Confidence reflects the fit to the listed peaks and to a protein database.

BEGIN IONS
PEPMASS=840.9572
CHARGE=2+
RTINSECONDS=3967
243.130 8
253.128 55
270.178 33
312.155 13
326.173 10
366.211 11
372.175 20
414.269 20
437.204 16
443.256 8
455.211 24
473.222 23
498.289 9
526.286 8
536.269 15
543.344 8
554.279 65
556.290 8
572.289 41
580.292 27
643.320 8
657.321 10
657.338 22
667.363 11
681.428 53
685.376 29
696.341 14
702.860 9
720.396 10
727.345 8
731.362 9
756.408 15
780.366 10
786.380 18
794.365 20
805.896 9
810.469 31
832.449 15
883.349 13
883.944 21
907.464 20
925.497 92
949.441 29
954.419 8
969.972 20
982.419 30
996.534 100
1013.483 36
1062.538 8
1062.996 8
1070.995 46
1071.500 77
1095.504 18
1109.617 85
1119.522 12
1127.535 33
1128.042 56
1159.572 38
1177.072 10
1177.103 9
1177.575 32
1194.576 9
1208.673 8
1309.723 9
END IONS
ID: ELETVLADEPGLLGPK (almost certain)
Chemical formula: C75H125N17O26
Monoisotopic mass: 1679.8982 Da
Precursor mass error: +1.0 ppm
Explained intensity: 42%
Cleavages seen: 9 of 15
From protein: Nck-associated protein 1-like (NCKAP1L, P55160)
Protein positions: 350-365
Observed mass: 1679.900 Da
Peaks accounted for:
243.130 b2+
372.175 b3+
414.269 y4+
455.211 b4-H2O+
473.222 b4+
554.279 b5-H2O+
572.289 b5+
667.363 b6-H2O+
681.428 y7+
685.376 b6+
756.408 b7+
810.469 y8+
832.449 parent-NH3++
925.497 y9+
996.534 y10+
1109.617 y11+
1208.673 y12+
1309.723 y13+

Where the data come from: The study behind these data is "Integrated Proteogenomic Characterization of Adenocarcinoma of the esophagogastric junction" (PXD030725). This one is from Homo sapiens. Sample conditions: material: esophagogastric junction tissue. enzyme=trypsin. Instrument = autoflex.